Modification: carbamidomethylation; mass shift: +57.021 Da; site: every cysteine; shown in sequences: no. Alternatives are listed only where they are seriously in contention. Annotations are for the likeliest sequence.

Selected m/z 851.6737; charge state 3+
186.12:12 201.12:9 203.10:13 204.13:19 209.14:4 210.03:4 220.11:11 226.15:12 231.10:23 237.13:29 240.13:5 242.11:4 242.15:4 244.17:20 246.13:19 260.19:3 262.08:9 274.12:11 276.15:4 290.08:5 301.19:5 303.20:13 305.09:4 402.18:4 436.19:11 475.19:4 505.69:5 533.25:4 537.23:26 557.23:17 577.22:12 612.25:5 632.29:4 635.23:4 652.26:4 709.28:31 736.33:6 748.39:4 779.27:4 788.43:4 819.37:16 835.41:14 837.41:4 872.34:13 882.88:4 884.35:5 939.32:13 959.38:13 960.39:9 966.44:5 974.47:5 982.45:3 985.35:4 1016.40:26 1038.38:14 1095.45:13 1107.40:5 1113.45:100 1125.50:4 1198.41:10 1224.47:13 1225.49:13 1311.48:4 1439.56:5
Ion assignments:
  276.15 y2
  436.19 y3
  537.23 y4
  652.26 y5
  709.28 y6
  872.34 y7
  959.38 y8
  1016.40 y9
  1113.45 y10
  557.23 y10^2
  186.12 b2
  475.19 b4
  635.23 b5
  779.27 b7
  939.32 b8
  1038.38 b9
  1198.41 b10
  1311.48 b11
  1439.56 b12
  1095.45 y10-H2O
  1224.47 y11-NH3
  612.25 y11-H2O^2
  242.11 int PGS
  242.15 int IQ
  246.13 int CI-CO
  262.08 int TC
  274.12 int CI
  290.08 int CE
  305.09 int CGS
  402.18 int CIQ
  577.22 int PGSYGD
  1225.49 y11-NH3+i
Likeliest peptide: GKCECGSCVCIQPGSYGDTCEK picked at isotope +1, probability 0.90
Calculated mass: 2550.9906 Da
Explained intensity: 61%
Backbone bonds with an ion: 17 of 21
Protein: Integrin beta-3 (ITGB3, P05106)

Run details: The sample was obtained from Homo sapiens. Recorded for this sample: clinical group: rheumatoid arthritis; material: CD8+ T cells; method: LC-MS/MS Q Exactive. Protease for the digest: trypsin. Fragment ions were generated by HCD.